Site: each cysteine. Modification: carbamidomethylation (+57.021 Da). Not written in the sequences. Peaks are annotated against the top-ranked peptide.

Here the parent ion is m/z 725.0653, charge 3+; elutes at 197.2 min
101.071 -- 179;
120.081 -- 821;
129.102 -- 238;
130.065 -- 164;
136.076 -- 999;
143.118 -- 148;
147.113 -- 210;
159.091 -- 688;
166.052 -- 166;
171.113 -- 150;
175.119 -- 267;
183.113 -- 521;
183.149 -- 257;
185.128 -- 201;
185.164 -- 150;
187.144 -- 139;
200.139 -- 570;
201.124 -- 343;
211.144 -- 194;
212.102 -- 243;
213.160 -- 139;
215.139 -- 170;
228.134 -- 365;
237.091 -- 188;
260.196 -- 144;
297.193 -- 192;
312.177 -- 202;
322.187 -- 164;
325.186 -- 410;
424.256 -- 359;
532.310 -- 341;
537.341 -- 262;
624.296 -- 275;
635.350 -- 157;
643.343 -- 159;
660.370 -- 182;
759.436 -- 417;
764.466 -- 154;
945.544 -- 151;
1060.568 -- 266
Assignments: 147.11 y1 +K, 260.20 y2 +L, 532.31 y5 +SGQ, 660.37 y6 +Q, 759.44 y7 +V, 945.54 y9 +SV, 1060.57 y10 +D, 228.13 b2 +QV, 325.19 b3 +P, 764.47 b8, 129.10 y1-H2O, 643.34 y6-NH3, 101.07 a1, 200.14 a2, 297.19 a3, 143.12 int(GL-CO), 171.11 int(GL), 185.16 int(LV-CO), 212.10 int(PGG), 213.16 int(LV), 424.26 int(PGGLV), 537.34 int(PGGLVL), 136.08 Y immonium, 159.09 W immonium
Candidates, best first:
1. QVPGGLVLWYDSVVQSGQLK, 0.98
Formula: C100H157N25O29
Precursor mass error: +7.4 ppm
Matched intensity: 63%
Neutral mass: 2172.174 Da
Residues the ladder does not order: Q1-V2, G4-L8, W9-Y10, S12-V13, S16-Q18

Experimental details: Source species: Homo sapiens. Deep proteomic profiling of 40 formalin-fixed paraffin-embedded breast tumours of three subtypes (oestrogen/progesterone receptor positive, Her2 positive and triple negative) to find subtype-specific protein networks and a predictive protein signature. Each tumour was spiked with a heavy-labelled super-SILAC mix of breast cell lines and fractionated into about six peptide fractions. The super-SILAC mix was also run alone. Experimental condition: material: breast tumour tissue (FFPE) spiked with super-SILAC mix. Protease used: trypsin. Dissociation method: HCD.